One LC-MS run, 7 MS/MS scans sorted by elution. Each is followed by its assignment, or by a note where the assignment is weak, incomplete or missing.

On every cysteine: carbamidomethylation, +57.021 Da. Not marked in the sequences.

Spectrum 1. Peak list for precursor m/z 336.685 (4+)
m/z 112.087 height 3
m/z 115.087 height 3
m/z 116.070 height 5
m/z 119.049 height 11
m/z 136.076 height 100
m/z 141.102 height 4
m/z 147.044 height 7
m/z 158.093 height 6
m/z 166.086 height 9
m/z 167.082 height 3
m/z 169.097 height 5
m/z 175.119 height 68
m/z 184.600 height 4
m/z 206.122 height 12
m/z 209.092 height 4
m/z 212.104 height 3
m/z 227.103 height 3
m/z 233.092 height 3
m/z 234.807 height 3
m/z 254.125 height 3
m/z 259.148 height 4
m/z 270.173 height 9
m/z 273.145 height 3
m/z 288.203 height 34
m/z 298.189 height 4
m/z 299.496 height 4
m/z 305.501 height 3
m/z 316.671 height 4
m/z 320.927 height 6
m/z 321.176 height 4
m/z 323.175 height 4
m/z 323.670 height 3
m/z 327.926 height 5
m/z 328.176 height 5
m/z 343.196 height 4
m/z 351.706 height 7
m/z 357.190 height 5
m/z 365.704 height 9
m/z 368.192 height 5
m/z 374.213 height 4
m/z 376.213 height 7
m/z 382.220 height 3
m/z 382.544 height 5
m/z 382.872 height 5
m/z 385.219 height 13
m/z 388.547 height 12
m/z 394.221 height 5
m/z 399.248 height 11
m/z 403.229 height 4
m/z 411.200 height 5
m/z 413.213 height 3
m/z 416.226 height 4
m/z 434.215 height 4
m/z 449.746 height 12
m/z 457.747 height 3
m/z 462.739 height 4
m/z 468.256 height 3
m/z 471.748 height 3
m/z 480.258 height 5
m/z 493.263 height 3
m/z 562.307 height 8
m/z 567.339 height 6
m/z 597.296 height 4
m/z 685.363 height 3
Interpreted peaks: R-NH3 immonium at 112.09 | Y immonium at 136.08 | internal PA-CO at 141.10 | y(1)-NH3 at 158.09 | internal PA at 169.10 | y(1) at 175.12 | b(4)-NH3^2 at 273.15 | y(2) at 288.20 | b(5)-H2O^2 at 321.18 | b(6)-NH3^2 at 357.19 | b(6)^2 at 365.70 | y(3)-NH3 at 385.22 | y(10)^3 at 394.22 | internal NRK at 399.25 | b(3) at 434.22 | b(8)-H2O^2 at 462.74 | y(4)-NH3 at 468.26 | b(8)^2 at 471.75 | b(4) at 562.31 | y(5)-NH3 at 597.30 | y(6) at 685.36
Candidates, best first:
- YNRKPAET[Dehydrated]NLR: 85%
- other: 15%
Bonds covered: 8 of 10

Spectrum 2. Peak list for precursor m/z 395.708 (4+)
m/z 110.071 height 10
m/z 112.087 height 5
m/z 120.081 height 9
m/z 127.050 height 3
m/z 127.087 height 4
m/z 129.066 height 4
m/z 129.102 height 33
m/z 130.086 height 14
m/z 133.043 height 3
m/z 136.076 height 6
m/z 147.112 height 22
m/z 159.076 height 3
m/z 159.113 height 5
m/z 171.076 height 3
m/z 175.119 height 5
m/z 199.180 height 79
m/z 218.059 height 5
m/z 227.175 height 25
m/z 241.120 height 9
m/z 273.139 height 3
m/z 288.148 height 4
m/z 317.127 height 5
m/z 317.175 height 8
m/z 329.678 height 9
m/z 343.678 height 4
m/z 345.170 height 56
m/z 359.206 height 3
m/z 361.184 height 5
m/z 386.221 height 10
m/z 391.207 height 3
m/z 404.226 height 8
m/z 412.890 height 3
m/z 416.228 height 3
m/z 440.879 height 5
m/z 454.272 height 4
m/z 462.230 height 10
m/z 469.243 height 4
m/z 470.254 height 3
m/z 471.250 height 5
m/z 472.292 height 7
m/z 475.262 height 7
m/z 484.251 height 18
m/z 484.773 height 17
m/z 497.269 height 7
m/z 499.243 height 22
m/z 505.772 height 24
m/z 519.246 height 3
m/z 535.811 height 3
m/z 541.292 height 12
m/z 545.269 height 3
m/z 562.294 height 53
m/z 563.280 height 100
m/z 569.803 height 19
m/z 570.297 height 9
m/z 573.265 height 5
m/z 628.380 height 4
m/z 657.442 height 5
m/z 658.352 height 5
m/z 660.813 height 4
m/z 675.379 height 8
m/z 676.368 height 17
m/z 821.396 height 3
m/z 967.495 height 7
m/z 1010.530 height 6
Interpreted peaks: R-NH3 immonium at 112.09 | y(1)-H2O at 129.10 | y(1)-NH3 at 130.09 | y(1) at 147.11 | b(5)-H2O^2 at 241.12 | b(2) at 288.15 | a(3) at 317.18 | b(3) at 345.17 | precursor-H2O^4 at 391.21 | b(14)^3 at 440.88 | y(9)^2 at 470.25 | a(5) at 471.25 | b(5) at 499.24 | y(10)^2 at 505.77 | y(11)^2 at 541.29 | y(12)^2 at 569.80 | b(14)^2 at 660.81 | y(10) at 1010.53
Candidates, best first:
- RMGPGAAS[Dehydrated]GGERPNLK: 55%
- RMGPGAASGGE[Dehydrated]RPNLK: 30%
- other: 15%

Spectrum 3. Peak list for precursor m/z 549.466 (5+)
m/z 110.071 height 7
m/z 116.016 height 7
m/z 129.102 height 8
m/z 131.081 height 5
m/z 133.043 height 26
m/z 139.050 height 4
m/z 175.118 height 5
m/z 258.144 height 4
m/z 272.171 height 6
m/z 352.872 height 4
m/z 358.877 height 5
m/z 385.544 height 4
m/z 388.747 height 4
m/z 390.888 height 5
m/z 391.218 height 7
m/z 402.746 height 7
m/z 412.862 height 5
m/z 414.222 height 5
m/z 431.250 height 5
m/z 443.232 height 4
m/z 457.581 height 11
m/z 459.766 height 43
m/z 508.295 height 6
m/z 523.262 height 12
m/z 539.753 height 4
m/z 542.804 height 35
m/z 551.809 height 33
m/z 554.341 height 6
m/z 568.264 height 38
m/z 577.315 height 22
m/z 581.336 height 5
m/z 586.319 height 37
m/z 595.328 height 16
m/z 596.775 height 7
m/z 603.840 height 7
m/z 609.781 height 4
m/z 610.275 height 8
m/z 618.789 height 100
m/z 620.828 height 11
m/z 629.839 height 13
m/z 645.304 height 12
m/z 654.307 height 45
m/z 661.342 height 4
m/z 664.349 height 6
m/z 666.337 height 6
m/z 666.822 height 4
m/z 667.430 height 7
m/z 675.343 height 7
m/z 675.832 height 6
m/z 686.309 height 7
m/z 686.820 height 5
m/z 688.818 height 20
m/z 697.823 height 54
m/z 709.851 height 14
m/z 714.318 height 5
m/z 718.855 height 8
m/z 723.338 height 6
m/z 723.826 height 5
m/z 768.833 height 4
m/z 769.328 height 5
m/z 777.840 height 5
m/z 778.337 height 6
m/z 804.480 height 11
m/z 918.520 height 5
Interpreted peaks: H immonium at 110.07 | C(cam) immonium at 133.04 | y(1) at 175.12 | b(7)^2 at 402.75 | y(11)^3 at 412.86 | b(8)^2 at 431.25 | b(9)^2 at 459.77 | b(10)^2 at 508.30 | y(4) at 523.26 | y(9)^2 at 539.75 | b(11)-H2O^2 at 542.80 | b(11)^2 at 551.81 | b(5) at 554.34 | y(10)^2 at 568.26 | b(12)-H2O^2 at 586.32 | b(12)^2 at 595.33 | y(11)-H2O^2 at 609.78 | y(11)-NH3^2 at 610.28 | y(11)^2 at 618.79 | y(12)-H2O^2 at 645.30 | y(12)^2 at 654.31 | b(13)-H2O^2 at 666.34 | b(13)-NH3^2 at 666.82 | b(6) at 667.43 | b(13)^2 at 675.34 | y(13)-H2O^2 at 688.82 | y(13)^2 at 697.82 | b(14)-H2O^2 at 709.85 | b(14)^2 at 718.86 | y(14)-H2O^2 at 768.83 | y(14)-NH3^2 at 769.33 | y(14)^2 at 777.84 | y(14)^2+i at 778.34 | b(7) at 804.48 | b(9) at 918.52
Candidates, best first:
- RVLGQLHGGPSSCSATGT[Dehydrated]NRSDQYGR: 45%
- RVLGQLHGGPSSCSATGTNRS[Dehydrated]DQYGR: 25%
- RVLGQLHGGPSSCSATGTNRSD[Dehydrated]QYGR: 20%
From protein: Protease 1 (P15636)

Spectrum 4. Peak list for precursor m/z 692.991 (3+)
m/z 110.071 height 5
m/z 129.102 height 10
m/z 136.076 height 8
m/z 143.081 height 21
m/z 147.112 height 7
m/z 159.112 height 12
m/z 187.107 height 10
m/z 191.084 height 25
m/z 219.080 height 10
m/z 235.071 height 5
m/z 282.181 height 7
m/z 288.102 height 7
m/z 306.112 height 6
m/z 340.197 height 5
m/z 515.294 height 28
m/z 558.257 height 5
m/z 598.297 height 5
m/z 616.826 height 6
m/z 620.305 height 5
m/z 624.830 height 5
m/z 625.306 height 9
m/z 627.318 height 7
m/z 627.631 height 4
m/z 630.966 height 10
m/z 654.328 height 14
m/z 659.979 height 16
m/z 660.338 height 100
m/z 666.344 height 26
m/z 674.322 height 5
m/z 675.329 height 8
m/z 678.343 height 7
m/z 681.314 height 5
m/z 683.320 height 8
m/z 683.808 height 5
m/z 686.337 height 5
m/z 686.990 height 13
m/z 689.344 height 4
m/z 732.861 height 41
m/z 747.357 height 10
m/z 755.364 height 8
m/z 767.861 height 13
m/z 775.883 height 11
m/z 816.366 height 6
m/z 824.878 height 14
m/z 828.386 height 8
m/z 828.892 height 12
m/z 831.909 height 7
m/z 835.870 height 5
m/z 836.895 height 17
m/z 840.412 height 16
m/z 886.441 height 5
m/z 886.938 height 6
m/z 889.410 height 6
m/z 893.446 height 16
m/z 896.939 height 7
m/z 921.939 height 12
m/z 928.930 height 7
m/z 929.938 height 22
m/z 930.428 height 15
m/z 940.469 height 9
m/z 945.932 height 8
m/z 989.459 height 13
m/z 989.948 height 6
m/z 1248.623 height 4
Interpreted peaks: y(1)-H2O at 129.10 | Y immonium at 136.08 | y(1) at 147.11 | a(2) at 191.08 | b(2) at 219.08 | b(3)-H2O at 288.10 | b(3) at 306.11 | internal NKP at 340.20 | y(11)^2 at 624.83 | y(12)-H2O^2 at 666.34 | precursor-H2O^3 at 686.99 | y(13)^2 at 755.36 | y(14)-NH3^2 at 828.39 | y(14)-NH3^2+i at 828.89 | y(14)^2 at 836.90 | y(15)^2 at 886.44 | y(15)^2+i at 886.94 | y(8) at 893.45 | y(16)^2 at 929.94 | y(11) at 1248.62
Candidates, best first:
- SMSVYCTP[Oxidation]NKPSRTSMSK: 30%
- SMSVYCTPNKPSRTSM[Oxidation]SK: 5%
- other: 65%

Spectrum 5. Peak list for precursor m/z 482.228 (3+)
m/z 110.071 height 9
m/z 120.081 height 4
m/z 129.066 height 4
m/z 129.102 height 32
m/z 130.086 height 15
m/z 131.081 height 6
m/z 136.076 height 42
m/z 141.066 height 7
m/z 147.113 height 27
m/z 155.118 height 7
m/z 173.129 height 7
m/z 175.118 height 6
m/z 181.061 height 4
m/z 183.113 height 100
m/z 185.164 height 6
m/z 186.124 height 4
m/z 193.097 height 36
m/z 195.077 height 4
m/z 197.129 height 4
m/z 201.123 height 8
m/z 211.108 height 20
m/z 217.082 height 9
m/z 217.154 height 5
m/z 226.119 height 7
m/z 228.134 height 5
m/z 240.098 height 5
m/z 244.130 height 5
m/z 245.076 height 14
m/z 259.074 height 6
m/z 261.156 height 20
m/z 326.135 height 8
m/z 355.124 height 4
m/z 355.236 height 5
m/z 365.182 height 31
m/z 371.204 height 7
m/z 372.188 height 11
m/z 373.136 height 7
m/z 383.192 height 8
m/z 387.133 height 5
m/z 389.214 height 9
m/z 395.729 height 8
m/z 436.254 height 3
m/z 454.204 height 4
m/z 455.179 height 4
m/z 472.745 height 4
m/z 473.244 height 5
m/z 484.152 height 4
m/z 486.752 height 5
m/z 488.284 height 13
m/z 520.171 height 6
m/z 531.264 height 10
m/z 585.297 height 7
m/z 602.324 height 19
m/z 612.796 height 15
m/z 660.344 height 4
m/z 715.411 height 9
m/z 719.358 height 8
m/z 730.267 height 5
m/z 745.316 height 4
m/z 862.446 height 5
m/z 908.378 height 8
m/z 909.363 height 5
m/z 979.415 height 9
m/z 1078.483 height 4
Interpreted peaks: y(1)-H2O at 129.10 | y(1)-NH3 at 130.09 | y(2)^2 at 131.08 | y(1) at 147.11 | a(2) at 183.11 | b(2)-H2O at 193.10 | b(2) at 211.11 | internal DE-CO at 217.08 | internal LN at 228.13 | y(2)-NH3 at 244.13 | internal DE at 245.08 | y(2) at 261.16 | b(3) at 326.14 | internal DEQ-H2O at 355.12 | y(3)-H2O at 371.20 | y(3)-NH3 at 372.19 | internal DEQ at 373.14 | y(3) at 389.21 | b(4) at 455.18 | y(4) at 488.28 | internal DEQM[Oxidation] at 520.17 | y(5)-NH3 at 585.30 | y(5) at 602.32 | y(6) at 715.41 | b(6) at 730.27 | y(7) at 862.45
Candidates, best first:
- E[Dehydrated]VDEQM[Oxidation]LNVQNK: 60%
- EVDE[Dehydrated]QM[Oxidation]LNVQNK: 15%
- EVD[Dehydrated]EQM[Oxidation]LNVQNK: 10%
- other: 15%

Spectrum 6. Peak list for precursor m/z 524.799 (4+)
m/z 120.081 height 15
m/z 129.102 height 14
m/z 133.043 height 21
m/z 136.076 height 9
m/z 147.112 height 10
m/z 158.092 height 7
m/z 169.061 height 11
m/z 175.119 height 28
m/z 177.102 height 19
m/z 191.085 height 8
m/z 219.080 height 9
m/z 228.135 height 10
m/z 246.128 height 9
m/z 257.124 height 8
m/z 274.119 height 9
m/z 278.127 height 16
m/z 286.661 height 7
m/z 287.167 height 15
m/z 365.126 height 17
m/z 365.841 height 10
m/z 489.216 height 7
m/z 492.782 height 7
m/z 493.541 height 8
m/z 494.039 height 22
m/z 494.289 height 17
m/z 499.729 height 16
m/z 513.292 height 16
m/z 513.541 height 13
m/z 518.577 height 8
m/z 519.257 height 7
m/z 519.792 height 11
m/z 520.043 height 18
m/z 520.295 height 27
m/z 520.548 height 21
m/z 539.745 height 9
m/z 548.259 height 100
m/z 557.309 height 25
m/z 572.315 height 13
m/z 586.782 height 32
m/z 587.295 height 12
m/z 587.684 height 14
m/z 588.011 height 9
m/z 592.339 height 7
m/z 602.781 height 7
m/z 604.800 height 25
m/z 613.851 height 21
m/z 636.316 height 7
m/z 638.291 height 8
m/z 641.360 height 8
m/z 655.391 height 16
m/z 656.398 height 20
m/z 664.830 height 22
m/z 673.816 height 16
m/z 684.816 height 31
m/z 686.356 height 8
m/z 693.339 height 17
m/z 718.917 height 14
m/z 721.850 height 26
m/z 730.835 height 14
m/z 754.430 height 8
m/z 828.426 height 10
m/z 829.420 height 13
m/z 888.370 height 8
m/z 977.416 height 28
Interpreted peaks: Y immonium at 136.08 | y(1)-NH3 at 158.09 | y(1) at 175.12 | y(5)^2 at 286.66 | precursor-H2O^4 at 520.30 | precursor-NH3^4 at 520.55 | y(10)^2 at 557.31 | y(5) at 572.32 | y(11)^2 at 613.85 | b(17)^3 at 641.36 | y(6) at 686.36 | y(13)^2 at 718.92 | y(14)^2 at 754.43
Candidates, best first:
- YRP[Oxidation]RAPIIAVTRNPQTAR: 30%
- YRPRAP[Oxidation]IIAVTRNPQTAR: 5%
- other: 65%

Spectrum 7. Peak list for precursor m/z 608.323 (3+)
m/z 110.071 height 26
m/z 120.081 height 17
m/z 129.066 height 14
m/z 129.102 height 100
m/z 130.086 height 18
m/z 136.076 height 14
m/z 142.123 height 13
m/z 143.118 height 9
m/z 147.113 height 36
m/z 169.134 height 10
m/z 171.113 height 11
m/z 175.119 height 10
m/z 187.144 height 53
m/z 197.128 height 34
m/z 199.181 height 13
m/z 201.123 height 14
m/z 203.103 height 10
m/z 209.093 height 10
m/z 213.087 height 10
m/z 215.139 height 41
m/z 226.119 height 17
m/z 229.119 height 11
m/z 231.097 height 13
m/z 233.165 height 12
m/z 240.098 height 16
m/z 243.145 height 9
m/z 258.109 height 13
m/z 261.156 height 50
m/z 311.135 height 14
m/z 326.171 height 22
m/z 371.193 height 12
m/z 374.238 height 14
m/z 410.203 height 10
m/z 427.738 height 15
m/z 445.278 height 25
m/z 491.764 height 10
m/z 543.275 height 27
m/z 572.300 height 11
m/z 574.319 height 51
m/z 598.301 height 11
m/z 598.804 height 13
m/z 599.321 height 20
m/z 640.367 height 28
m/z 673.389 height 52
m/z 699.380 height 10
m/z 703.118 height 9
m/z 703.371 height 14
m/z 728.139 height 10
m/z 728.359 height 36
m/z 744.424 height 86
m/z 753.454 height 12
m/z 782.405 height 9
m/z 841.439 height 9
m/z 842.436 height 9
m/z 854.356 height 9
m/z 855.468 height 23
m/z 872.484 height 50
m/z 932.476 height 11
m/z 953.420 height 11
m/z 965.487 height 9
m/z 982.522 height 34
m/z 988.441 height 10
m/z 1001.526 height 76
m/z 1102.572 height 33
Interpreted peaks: y(1)-H2O at 129.10 | y(1)-NH3 at 130.09 | Y immonium at 136.08 | y(1) at 147.11 | b(2)-NH3 at 226.12 | b(2) at 243.15 | y(4)-H2O^2 at 261.16 | internal QEL at 371.19 | y(8)^2 at 491.76 | y(5) at 640.37 | b(6) at 728.36 | y(6) at 753.45 | y(13)-NH3^2 at 782.41 | b(7) at 841.44 | b(7)+i at 842.44 | y(8)-NH3 at 965.49 | y(8) at 982.52
Candidates, best first:
- NKQELDINN[Deamidated]ITTYKK: 60%
- NKQELDIN[Deamidated]NITTYKK: 30%
From protein: Calbindin (Calb1, P12658)

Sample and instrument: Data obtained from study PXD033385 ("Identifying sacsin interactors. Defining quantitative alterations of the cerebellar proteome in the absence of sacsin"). The study covers Homo sapiens and Mus musculus. Experimental condition: strain: C57BL/6; material: cerebellum; genotype: wild type; extract: whole tissue lysate (8 M urea); method: Orbitrap Exploris 480. The digestion used trypsin. Peptides were fragmented with HCD.